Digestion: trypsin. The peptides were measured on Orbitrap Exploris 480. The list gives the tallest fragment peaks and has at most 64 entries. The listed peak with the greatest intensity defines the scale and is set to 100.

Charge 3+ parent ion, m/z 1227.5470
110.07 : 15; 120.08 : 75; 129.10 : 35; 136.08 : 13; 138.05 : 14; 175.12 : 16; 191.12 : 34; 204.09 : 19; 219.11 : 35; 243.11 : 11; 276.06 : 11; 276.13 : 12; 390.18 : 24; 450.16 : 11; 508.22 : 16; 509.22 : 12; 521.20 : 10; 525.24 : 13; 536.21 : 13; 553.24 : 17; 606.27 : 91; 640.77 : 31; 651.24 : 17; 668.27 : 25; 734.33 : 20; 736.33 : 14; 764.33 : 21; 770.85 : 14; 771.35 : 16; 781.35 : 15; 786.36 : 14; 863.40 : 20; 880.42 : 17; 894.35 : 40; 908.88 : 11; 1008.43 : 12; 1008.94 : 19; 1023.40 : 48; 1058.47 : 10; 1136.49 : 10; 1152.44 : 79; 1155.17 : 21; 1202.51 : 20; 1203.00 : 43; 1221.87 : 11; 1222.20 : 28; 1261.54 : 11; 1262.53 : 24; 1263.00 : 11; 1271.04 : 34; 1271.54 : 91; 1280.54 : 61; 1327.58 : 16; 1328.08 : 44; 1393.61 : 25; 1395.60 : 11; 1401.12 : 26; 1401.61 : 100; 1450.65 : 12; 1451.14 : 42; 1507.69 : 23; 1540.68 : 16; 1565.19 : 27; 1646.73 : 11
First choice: FAGNYDLVFLHC(cam)EVSLC(cam)DFIKEEC(cam)QPSC(cam)SR
Conf.: confident
Chemical formula: C159H238N42O51S4
Intensity explained: 75%
Cleavages seen: 21 of 29
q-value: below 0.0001
Order not fixed by the main ion series: F1-A2, C12-V14, S15-D18, S27-S29
Marked peaks:
175.12: y1 +R
509.22: y4 +SC(cam)S
606.27: y5 +P
734.33: y6 +Q
894.35: y7 +C(cam)
1023.40: y8 +E
1152.44: y9 +E
1280.54: y10 +K
640.77: y10²⁺
1393.61: y11 +I
1540.68: y12 +F
770.85: y12²⁺
1008.43: y16²⁺
1202.51: y19²⁺ +C(cam)EV
1271.04: y20²⁺ +H
1327.58: y21²⁺ +L
1401.12: y22²⁺ +F
1450.65: y23²⁺ +V
219.11: b2 +FA
276.13: b3 +G
390.18: b4 +N
553.24: b5 +Y
668.27: b6 +D
781.35: b7 +L
880.42: b8 +V
1262.53: y10-H2O
536.21: b5-NH3
651.24: b6-NH3
764.33: b7-NH3
863.40: b8-NH3
191.12: a2
525.24: a5
1221.87: p-NH3³⁺
243.11: internal AGN
276.06: internal C(cam)D
450.16: internal GNYD
110.07: imm. H
120.08: imm. F
136.08: imm. Y
771.35: y12²⁺ iso1
1008.94: y16²⁺ iso1
1203.00: y19²⁺ iso1
1222.20: p-NH3³⁺ iso1
1271.54: y20²⁺ iso1
1328.08: y21²⁺ iso1